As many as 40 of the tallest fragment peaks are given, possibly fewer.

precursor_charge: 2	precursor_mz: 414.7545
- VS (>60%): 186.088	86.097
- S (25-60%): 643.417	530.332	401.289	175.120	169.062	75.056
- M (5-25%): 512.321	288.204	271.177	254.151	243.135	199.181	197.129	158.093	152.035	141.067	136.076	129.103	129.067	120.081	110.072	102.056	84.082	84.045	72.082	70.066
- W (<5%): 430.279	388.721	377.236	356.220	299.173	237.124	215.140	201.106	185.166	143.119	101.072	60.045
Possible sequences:
1. GQLELLR (almost certain, 98%)
Formula: C36H65N11O11; Monoisotopic mass: 827.4865 Da; Mass error: +9.6 ppm; Intensity explained: 64%; Backbone bonds with an ion: 5 of 6; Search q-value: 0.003; Protein: Protein-lysine N-trimethyltransferase SMYD5 (SMYD5, Q6GMV2); Location: 215-221
Peak identities: 84.045 Imm-E-H2O; 86.097 Imm-L/I; 101.072 Imm-Q; 102.056 Imm-E; 158.093 a2; 169.062 b2-NH3; 175.120 y1; 186.088 b2; 215.140 int(LE-CO); 243.135 int(LE); 271.177 a3; 288.204 y2; 299.173 b3; 356.220 int(LEL); 377.236 y6-H2O^2; 401.289 y3; 512.321 y4-H2O; 530.332 y4; 643.417 y5

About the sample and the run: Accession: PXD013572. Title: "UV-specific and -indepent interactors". Species sampled: Homo sapiens. Chromatin-enriched fractions, benzonase-solubilised, GFP-Trap pull-down 1 h after UV-C (20 J/m2) or mock; on-bead trypsin digestion, C18 StageTip desalting; EASY-nLC 1000 C18 nanoLC, Q Exactive positive-mode top-7 DDA, label-free quantification in MaxQuant. Sample conditions: strain: U2OS Flp-In/T-REx; material: cells, chromatin-enriched fraction; treatment: UV-C irradiation; dose: 20 J/m2; time: 1 h after UV; medium: DMEM with 10% fetal bovine serum. The peptides result from digestion with trypsin. Instrument: Q Exactive; fragmentation: HCD.